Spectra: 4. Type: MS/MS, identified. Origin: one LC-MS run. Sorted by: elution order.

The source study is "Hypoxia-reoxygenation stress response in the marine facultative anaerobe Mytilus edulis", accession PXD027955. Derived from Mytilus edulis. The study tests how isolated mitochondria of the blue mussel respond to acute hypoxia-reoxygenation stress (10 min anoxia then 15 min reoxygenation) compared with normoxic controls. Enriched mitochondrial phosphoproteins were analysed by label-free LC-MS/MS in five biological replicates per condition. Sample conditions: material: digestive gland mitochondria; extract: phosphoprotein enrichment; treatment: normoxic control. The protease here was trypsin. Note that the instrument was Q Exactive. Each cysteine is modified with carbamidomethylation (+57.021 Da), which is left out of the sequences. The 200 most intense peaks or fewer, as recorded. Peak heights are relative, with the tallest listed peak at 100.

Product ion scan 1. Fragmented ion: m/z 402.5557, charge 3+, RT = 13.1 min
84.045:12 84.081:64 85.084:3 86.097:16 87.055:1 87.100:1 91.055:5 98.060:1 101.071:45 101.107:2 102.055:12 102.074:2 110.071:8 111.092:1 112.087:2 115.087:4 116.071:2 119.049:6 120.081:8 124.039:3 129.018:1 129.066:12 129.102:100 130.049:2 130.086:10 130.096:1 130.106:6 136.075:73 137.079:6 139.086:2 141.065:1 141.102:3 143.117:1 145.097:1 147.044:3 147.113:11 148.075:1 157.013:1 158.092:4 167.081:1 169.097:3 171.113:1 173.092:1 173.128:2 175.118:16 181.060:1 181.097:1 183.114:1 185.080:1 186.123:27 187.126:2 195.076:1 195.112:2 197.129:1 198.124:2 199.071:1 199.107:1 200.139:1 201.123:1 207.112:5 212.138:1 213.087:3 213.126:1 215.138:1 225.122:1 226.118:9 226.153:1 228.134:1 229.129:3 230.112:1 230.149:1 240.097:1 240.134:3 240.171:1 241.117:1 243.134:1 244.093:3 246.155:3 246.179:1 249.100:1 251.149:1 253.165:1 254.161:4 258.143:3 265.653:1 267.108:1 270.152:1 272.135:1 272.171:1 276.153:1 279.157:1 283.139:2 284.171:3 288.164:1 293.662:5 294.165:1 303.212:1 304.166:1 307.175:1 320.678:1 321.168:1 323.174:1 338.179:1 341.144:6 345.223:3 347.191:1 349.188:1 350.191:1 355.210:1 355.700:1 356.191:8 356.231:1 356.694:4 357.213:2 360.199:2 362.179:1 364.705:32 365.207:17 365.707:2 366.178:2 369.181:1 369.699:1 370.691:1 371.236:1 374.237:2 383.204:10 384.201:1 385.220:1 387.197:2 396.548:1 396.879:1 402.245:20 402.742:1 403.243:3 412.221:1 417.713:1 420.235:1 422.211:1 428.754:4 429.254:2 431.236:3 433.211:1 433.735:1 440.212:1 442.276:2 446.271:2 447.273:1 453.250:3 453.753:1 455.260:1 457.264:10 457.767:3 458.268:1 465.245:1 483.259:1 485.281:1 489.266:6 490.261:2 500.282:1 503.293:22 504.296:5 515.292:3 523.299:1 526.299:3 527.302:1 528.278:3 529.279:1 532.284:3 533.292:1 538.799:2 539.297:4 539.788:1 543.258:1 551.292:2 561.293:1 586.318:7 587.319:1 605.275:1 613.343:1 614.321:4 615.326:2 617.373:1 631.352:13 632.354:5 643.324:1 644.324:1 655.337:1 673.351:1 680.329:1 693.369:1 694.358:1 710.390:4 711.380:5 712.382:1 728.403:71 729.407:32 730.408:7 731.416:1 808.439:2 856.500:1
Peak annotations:
mz,ion
147.11,y(1) +K
246.18,y(2) +V
374.24,y(3) +Q
489.27,y(4) +D
586.32,y(5) +P
293.66,y(5)(2+)
673.35,y(6) +S
129.10,b(2)(2+) +KK
130.09,y(1)-NH3
357.21,y(3)-NH3
655.34,y(6)-H2O
240.17,b(2)-NH3
515.29,b(4)-H2O
101.11,a(1)
396.55,precursor-H2O(3+)
396.88,precursor-NH3(3+)
341.14,internal PDQ
440.21,internal PDQV
84.05,imm. E-H2O
84.08,imm. K-NH3
101.07,imm. Q
102.06,imm. E
120.08,imm. F
85.08,imm. K-NH3 M+1
102.07,imm. Q M+1
294.17,y(5)(2+) M+1
587.32,y(5) M+1
Likeliest peptide: KKFESPDQVK
Confidence: high
Likely co-fragmented peptide: GAYGKPQGTVAR, charge 3, m/z 402.22; its peaks: b(2) 129.07, y(1) 175.12, y(2) 246.16, y(3) 345.22, y(4) 446.27, y(5) 503.29, y(6) 631.35, y(7) 728.40, y(8) 856.50

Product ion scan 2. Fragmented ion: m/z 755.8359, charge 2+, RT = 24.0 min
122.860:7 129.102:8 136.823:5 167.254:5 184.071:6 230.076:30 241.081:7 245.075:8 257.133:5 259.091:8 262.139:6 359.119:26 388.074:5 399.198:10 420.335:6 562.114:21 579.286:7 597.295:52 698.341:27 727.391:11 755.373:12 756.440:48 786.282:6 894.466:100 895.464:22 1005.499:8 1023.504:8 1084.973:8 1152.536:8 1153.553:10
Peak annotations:
mz,ion
262.14,y(2) +DK
399.20,y(3) +H
597.30,y(5) +PT
698.34,y(6) +T
894.47,y(8) +PV
1023.50,y(9) +E
1152.54,y(10) +E
230.08,b(2) +ND
359.12,b(3) +E
129.10,y(1)-H2O
579.29,y(5)-H2O
1005.50,y(9)-H2O
241.08,internal EE-H2O
245.08,internal DE
259.09,internal EE
895.46,y(8) M+1
Likeliest peptide: NDEEEPVTPTHDK
Confidence: high

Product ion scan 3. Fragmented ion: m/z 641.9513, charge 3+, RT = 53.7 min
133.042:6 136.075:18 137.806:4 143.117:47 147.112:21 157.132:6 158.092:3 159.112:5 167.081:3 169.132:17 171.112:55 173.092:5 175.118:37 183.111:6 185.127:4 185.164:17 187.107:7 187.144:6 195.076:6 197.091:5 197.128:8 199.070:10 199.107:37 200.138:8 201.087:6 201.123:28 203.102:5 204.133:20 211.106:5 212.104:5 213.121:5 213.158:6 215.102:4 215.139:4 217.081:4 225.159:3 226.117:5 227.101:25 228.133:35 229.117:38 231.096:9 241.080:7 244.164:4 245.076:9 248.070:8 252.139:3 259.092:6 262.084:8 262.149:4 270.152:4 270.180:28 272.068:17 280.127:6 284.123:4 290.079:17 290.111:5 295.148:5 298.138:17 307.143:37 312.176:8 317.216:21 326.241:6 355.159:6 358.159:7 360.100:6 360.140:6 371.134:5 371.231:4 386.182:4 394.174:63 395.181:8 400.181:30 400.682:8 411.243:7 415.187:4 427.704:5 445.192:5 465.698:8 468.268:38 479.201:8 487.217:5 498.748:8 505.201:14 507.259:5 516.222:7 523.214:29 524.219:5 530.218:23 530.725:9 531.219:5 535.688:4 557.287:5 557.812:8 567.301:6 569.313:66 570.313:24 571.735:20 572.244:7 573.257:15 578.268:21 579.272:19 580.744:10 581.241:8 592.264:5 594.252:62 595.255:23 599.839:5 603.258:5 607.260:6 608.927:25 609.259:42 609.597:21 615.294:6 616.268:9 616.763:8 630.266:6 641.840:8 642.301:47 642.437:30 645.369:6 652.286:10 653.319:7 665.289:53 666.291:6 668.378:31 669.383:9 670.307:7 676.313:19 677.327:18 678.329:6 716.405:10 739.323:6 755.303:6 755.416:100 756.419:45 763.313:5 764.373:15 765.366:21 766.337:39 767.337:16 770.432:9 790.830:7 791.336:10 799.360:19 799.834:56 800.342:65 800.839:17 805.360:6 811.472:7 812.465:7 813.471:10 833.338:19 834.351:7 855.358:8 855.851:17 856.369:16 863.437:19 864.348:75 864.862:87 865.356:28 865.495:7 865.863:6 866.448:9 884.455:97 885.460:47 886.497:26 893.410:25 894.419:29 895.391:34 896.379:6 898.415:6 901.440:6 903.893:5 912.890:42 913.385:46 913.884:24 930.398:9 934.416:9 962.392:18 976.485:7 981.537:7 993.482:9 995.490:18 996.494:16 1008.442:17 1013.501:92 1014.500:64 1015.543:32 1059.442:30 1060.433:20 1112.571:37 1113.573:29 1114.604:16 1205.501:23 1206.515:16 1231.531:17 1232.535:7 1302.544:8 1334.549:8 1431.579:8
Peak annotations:
mz,ion
147.11,y(1) +K
307.14,y(2) +C
394.17,y(3) +S
523.21,y(4) +E
594.25,y(5) +A
665.29,y(6) +A
766.34,y(7) +T
799.83,y(14)(2+)
912.89,y(16)(2+) +PE
608.93,y(16)(3+)
197.13,b(2) +VP
898.42,b(8)
290.11,y(2)-NH3
505.20,y(4)-H2O
790.83,y(14)-H2O(2+)
855.36,y(15)-H2O(2+)
855.85,y(15)-NH3(2+)
800.34,b(15)-H2O(2+)
169.13,a(2)
280.13,internal PEA-H2O
298.14,internal PEA
133.04,imm. C(cam)
395.18,y(3) M+1
524.22,y(4) M+1
595.26,y(5) M+1
609.26,y(16)(3+) M+1
609.60,y(16)(3+) M+2
666.29,y(6) M+1
767.34,y(7) M+1
791.34,y(14)-H2O(2+) M+1
800.84,b(15)-H2O(2+) M+1
913.39,y(16)(2+) M+1
913.88,y(16)(2+) M+2
Likeliest peptide: VPEATRDEMETAAESCK
Confidence: high
Likely co-fragmented peptide: GIVEESVTGVHR, charge 2, m/z 641.84; its peaks: b(2) 171.11, y(1) 175.12, b(3) 270.18, y(2) 312.18, y(3) 411.24, y(4) 468.27, y(5) 569.31, b(6) 615.29, y(6) 668.38, y(7) 755.42, y(8) 884.46, y(9) 1013.50, y(10) 1112.57

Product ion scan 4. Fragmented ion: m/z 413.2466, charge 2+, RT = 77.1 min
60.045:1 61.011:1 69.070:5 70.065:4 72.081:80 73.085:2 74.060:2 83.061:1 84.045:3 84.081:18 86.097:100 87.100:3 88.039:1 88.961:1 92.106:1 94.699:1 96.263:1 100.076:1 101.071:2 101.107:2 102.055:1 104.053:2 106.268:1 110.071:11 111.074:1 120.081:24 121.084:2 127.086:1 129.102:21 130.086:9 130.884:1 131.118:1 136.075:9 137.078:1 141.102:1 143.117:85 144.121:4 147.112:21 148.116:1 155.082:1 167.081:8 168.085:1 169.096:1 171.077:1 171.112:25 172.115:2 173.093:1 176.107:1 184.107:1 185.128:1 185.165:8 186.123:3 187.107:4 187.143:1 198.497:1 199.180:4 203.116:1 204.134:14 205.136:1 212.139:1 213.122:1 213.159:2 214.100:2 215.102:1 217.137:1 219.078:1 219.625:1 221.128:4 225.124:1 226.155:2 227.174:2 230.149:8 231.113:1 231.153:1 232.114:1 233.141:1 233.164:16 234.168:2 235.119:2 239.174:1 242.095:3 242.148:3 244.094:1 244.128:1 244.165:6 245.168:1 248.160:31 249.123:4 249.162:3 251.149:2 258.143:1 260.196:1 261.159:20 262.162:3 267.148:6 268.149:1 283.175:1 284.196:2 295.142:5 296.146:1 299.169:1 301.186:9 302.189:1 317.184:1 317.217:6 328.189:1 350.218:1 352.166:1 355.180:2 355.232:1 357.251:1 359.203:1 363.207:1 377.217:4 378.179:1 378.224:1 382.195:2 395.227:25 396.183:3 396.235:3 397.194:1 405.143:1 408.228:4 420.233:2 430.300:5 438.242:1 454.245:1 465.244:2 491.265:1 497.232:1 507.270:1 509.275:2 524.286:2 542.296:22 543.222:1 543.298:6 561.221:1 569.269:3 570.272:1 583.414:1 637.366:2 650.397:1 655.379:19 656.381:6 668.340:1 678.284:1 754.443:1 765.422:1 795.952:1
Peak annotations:
mz,ion
147.11,y(1) +K
248.16,y(2) +T
395.23,y(3) +F
542.30,y(4) +F
655.38,y(5) +I
754.44,y(6) +V
171.11,b(2) +AV
284.20,b(3) +I
129.10,y(1)-H2O
130.09,y(1)-NH3
230.15,y(2)-H2O
377.22,y(3)-H2O
524.29,y(4)-H2O
637.37,y(5)-H2O
143.12,a(2)
185.17,internal VI-CO
213.16,internal VI
221.13,internal FT-CO
231.11,internal FT-H2O
233.16,internal IF-CO
249.12,internal FT
261.16,internal IF
267.15,internal FF-CO
295.14,internal FF
408.23,internal IFF
509.28,internal IFFT
72.08,imm. V
74.06,imm. T
84.08,imm. K-NH3
86.10,imm. L/I
101.11,imm. K
120.08,imm. F
73.09,imm. V M+1
87.10,imm. L/I M+1
121.08,imm. F M+1
144.12,a(2) M+1
148.12,y(1) M+1
172.12,b(2) M+1
231.15,y(2)-H2O M+1
234.17,internal IF-CO M+1
249.16,y(2) M+1
262.16,internal IF M+1
268.15,internal FF-CO M+1
296.15,internal FF M+1
378.22,y(3)-H2O M+1
543.30,y(4) M+1
656.38,y(5) M+1
Likeliest peptide: AVIFFTK
Confidence: high